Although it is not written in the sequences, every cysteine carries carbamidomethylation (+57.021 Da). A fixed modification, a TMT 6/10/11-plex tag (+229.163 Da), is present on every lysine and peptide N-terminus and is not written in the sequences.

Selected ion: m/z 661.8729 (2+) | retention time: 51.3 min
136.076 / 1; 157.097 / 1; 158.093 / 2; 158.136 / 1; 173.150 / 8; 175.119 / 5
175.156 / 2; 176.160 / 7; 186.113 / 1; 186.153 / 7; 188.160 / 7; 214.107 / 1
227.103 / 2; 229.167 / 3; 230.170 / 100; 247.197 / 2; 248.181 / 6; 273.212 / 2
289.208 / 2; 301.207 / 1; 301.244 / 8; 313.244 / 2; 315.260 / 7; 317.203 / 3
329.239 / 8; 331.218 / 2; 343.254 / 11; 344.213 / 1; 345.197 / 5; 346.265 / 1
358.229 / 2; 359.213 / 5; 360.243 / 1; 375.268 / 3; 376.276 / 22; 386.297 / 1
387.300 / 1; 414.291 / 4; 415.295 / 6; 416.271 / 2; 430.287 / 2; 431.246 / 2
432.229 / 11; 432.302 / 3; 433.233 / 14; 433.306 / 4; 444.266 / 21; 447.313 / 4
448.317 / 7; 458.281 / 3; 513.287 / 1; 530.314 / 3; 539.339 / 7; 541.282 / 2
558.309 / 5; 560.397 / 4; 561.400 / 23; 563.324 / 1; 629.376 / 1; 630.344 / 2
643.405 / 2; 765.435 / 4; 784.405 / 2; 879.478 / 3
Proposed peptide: VDNPEYK - 0.98
Chemical formula: C54[13C]8H97N11[15N]2O18; Calculated monoisotopic mass: 1321.7284 Da; Error: +2.2 ppm; Matched intensity: 48%; Cleavages seen: 5 of 6; Residues the ladder does not order: P4-E5
What each peak is: 136.076 = immonium Y; 230.170 = tag ion; 301.244 = a1; 329.239 = b1; 376.276 = y1; 416.271 = a2; 444.266 = b2; 530.314 = a3; 539.339 = y2; 541.282 = b3-NH3; 558.309 = b3; 765.435 = y4; 784.405 = b5; 879.478 = y5

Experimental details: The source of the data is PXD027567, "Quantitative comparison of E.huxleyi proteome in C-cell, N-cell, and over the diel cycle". The sample under study is from Emiliania huxleyi. Protease used: trypsin. Spectra were recorded on Q Exactive HF using HCD fragmentation.